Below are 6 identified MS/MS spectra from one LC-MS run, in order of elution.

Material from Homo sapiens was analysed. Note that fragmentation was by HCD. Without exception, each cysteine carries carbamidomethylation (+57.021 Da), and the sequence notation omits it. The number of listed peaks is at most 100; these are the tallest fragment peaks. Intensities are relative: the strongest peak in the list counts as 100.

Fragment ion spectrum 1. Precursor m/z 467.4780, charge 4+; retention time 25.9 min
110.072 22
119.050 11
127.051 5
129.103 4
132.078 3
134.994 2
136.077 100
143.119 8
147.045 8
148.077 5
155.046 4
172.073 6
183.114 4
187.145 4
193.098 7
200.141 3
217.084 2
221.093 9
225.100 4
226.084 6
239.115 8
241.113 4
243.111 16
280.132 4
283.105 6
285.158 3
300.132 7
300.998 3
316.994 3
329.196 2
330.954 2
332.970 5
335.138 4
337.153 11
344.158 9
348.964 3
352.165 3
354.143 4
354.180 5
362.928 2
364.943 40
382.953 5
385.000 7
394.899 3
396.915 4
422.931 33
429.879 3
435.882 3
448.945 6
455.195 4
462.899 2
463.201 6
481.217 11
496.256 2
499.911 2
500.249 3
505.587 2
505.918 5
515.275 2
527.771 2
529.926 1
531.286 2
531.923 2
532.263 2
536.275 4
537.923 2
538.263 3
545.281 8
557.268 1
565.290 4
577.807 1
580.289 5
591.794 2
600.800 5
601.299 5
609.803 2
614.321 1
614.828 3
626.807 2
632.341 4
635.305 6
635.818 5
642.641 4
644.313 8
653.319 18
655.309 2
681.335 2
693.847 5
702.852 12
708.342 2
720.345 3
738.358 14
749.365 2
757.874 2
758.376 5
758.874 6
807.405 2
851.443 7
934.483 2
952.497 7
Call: YGNQVSEHTLGTVHTHS (prob. 99%)
Modified residues: none
Mass error: +9.2 ppm
Neutral mass: 1865.883 Da
Annotated peaks: 243.111: y2; 344.158: y3; 481.217: y4; 241.113: y4^2+; 580.289: y5; 681.335: y6; 738.358: y7; 851.443: y8; 952.497: y9; 545.281: y10^2+; 609.803: y11^2+; 653.319: y12^2+; 435.882: y12^3+; 702.852: y13^2+; 221.093: b2; 335.138: b3; 463.201: b4; 644.313: b12^2+; 693.847: b13^2+; 225.100: y2-18; 720.345: y7-18; 934.483: y9-18; 536.275: y10-18^2+; 600.800: y11-18^2+; 757.874: y14-18^2+; 758.376: y14-17^2+; 635.305: b12-18^2+; 193.098: a2; 172.073: GN internal; 217.084: SE internal; 239.115: HT internal; 300.132: GNQ internal; 354.143: SEH internal; 455.195: SEHT internal; 110.072: Imm-H; 136.077: Imm-Y; 601.299: y11-18^2+ iso1; 758.874: y14-17^2+ iso1

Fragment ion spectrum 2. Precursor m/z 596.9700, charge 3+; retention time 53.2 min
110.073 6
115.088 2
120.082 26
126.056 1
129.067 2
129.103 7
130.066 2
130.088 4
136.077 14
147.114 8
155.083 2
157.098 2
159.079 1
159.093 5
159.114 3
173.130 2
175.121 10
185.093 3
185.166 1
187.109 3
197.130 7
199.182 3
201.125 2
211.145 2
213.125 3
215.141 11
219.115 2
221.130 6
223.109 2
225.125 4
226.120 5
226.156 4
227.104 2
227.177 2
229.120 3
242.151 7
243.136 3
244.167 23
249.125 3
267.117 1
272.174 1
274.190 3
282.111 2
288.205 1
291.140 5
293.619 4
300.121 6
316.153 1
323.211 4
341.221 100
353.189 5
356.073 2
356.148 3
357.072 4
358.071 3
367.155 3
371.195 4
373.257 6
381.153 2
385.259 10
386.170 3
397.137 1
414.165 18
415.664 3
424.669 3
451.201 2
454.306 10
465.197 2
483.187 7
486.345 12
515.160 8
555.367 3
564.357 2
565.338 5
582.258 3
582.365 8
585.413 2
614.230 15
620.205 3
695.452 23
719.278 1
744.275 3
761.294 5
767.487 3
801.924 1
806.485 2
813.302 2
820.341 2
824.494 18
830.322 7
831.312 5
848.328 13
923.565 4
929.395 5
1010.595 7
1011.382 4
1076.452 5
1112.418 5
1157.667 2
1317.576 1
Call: (ac)-SDNCIFSVELQLPPK (prob. 99%)
Modified residues: acetylation on the N-terminus
Mass error: +6.6 ppm
Neutral mass: 1787.888 Da
Annotated peaks: 147.114: y1; 244.167: y2; 341.221: y3; 454.306: y4; 582.365: y5; 695.452: y6; 824.494: y7; 923.565: y8; 1010.595: y9; 1157.667: y10; 129.103: y1-18; 130.088: y1-17; 226.156: y2-18; 323.211: y3-18; 565.338: y5-17; 806.485: y7-18; 614.230: b5-18; 761.294: b6-18; 848.328: b7-18; 1076.452: b9-18; 159.114: SV-28 internal; 187.109: SV internal; 201.125: VE-28 internal; 211.145: LP internal; 215.141: EL-28 internal; 225.125: EL-18 internal; 229.120: VE internal; 242.151: LQ internal; 243.136: EL internal; 316.153: SVE internal; 371.195: ELQ internal; 120.082: Imm-F

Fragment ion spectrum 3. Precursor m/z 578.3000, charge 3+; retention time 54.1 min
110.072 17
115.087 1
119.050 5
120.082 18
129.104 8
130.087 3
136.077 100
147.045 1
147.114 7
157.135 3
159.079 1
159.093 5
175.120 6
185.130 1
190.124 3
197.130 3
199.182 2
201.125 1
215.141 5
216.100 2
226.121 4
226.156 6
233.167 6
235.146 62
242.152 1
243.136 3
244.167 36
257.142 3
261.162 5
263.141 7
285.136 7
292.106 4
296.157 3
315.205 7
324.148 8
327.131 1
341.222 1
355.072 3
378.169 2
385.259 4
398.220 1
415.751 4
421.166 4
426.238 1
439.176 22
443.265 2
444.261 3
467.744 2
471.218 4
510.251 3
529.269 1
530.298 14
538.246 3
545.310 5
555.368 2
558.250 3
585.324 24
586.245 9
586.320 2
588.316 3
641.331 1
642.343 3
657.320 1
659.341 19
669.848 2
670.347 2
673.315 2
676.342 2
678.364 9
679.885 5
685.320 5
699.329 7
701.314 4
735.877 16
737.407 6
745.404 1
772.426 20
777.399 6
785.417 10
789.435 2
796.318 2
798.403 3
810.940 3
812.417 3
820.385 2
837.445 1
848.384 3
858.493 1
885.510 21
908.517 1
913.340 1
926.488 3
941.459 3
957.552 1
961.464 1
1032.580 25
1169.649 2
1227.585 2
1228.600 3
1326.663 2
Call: YVDWHFLLESQAPK (prob. 99%)
Modified residues: none
Mass error: +9.3 ppm
Neutral mass: 1731.878 Da
Annotated peaks: 147.114: y1; 244.167: y2; 315.205: y3; 443.265: y4; 530.298: y5; 659.341: y6; 772.426: y7; 885.510: y8; 1032.580: y9; 1169.649: y10; 585.324: y10^2+; 678.364: y11^2+; 735.877: y12^2+; 785.417: y13^2+; 263.141: b2; 378.169: b3; 701.314: b5; 848.384: b6; 961.464: b7; 129.104: y1-18; 130.087: y1-17; 226.156: y2-18; 426.238: y4-17; 257.142: y5-17^2+; 641.331: y6-18; 669.848: y11-17^2+; 235.146: a2; 673.315: a5; 820.385: a6; 215.141: LE-28 internal; 216.100: SQ internal; 233.167: FL-28 internal; 243.136: LE internal; 261.162: FL internal; 285.136: HF internal; 324.148: WH internal; 398.220: HFL internal; 439.176: DWH internal; 471.218: WHF internal; 538.246: VDWH internal; 586.245: DWHF internal; 110.072: Imm-H; 120.082: Imm-F; 136.077: Imm-Y; 159.093: Imm-W; 670.347: y11-17^2+ iso1

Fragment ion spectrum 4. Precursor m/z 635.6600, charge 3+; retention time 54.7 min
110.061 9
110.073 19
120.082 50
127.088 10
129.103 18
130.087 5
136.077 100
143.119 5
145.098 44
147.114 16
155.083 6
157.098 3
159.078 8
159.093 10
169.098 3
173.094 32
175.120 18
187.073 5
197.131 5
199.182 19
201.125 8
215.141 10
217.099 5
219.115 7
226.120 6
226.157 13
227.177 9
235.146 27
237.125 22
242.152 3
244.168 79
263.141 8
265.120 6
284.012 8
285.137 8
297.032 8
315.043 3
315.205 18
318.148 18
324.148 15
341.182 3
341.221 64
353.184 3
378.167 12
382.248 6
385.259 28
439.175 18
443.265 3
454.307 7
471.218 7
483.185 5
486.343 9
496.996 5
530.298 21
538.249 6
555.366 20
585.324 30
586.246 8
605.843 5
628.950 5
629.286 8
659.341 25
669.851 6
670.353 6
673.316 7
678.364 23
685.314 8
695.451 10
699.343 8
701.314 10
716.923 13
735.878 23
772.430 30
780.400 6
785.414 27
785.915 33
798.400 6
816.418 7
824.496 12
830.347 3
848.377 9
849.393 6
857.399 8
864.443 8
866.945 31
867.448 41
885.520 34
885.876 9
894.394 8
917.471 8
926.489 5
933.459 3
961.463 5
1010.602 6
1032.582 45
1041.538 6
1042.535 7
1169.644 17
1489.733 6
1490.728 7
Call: ATYVDWHFLLESQAPK (prob. 99%)
Modified residues: none
Mass error: +5.9 ppm
Neutral mass: 1903.958 Da
Annotated peaks: 147.114: y1; 244.168: y2; 315.205: y3; 443.265: y4; 530.298: y5; 659.341: y6; 772.430: y7; 885.520: y8; 1032.582: y9; 1169.644: y10; 585.324: y10^2+; 678.364: y11^2+; 735.878: y12^2+; 785.414: y13^2+; 866.945: y14^2+; 917.471: y15^2+; 173.094: b2; 129.103: y1-18; 130.087: y1-17; 226.157: y2-18; 669.851: y11-17^2+; 155.083: b2-18; 318.148: b3-18; 145.098: a2; 169.098: AP internal; 199.182: LL-28 internal; 227.177: LL internal; 235.146: YV-28 internal; 237.125: TY-28 internal; 263.141: YV internal; 265.120: TY internal; 285.137: HF internal; 324.148: WH internal; 378.167: YVD internal; 439.175: DWH internal; 471.218: WHF internal; 538.249: VDWH internal; 586.246: DWHF internal; 110.073: Imm-H; 120.082: Imm-F; 136.077: Imm-Y; 159.093: Imm-W; 670.353: y11-17^2+ iso1; 785.915: y13^2+ iso1; 867.448: y14^2+ iso1

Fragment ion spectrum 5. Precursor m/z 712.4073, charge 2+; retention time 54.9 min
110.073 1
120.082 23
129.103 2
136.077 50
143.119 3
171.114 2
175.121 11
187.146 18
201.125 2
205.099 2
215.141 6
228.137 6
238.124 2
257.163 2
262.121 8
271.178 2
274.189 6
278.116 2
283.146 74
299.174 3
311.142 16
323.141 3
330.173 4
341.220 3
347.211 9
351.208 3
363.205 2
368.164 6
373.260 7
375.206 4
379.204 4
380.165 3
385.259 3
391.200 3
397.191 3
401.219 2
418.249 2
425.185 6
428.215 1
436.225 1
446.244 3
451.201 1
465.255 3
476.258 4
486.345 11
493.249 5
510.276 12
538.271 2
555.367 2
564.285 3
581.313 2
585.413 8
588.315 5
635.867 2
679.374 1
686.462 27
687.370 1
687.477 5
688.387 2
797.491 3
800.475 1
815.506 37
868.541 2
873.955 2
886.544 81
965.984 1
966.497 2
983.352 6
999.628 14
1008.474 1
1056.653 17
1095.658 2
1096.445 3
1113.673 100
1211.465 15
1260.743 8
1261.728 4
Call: YFGGLAETVLVVR (prob. 99%)
Modified residues: none
Mass error: +9.1 ppm
Neutral mass: 1422.800 Da
Annotated peaks: 175.121: y1; 274.189: y2; 373.260: y3; 486.345: y4; 585.413: y5; 686.462: y6; 815.506: y7; 886.544: y8; 999.628: y9; 1056.653: y10; 1113.673: y11; 1260.743: y12; 311.142: b2; 368.164: b3; 425.185: b4; 538.271: b5; 257.163: y2-17; 797.491: y7-18; 868.541: y8-18; 1095.658: y11-18; 283.146: a2; 397.191: a4; 510.276: a5; 143.119: GL-28 internal; 171.114: GL internal; 201.125: TV internal; 205.099: FG internal; 228.137: GGL internal; 262.121: FGG internal; 299.174: GGLA internal; 375.206: FGGL internal; 120.082: Imm-F; 136.077: Imm-Y

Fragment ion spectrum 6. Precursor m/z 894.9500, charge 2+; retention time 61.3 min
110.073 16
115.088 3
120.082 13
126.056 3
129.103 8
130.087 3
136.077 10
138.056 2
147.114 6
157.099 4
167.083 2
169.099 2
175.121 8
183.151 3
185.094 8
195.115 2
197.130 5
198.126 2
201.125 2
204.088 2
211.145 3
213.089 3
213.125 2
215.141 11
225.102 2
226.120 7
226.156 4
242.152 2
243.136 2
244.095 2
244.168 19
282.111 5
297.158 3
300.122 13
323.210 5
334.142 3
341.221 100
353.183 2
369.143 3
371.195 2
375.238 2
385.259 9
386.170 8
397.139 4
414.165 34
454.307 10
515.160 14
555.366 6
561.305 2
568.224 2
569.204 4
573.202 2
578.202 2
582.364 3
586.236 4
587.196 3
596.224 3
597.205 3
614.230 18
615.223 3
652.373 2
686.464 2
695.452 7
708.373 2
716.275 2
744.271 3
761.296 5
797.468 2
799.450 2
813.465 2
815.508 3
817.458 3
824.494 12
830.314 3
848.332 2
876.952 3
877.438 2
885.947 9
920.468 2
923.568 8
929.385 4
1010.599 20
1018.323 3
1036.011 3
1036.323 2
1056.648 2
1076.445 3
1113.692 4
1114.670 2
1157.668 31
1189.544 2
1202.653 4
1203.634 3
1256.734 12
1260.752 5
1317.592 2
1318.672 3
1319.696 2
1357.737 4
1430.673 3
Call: (ac)-SDNCIFSVELQLPPK (prob. 99%)
Modified residues: acetylation on the N-terminus
Mass error: +5.1 ppm
Neutral mass: 1787.885 Da
Annotated peaks: 147.114: y1; 244.168: y2; 341.221: y3; 454.307: y4; 582.364: y5; 695.452: y6; 824.494: y7; 923.568: y8; 1010.599: y9; 1157.668: y10; 129.103: y1-18; 130.087: y1-17; 226.156: y2-18; 323.210: y3-18; 614.230: b5-18; 761.296: b6-18; 848.332: b7-18; 1076.445: b9-18; 1317.592: b11-18; 1430.673: b12-18; 885.947: p-18^2+; 183.151: LP-28 internal; 195.115: PP internal; 211.145: LP internal; 215.141: EL-28 internal; 242.152: LQ internal; 243.136: EL internal; 353.183: ELQ-18 internal; 371.195: ELQ internal; 120.082: Imm-F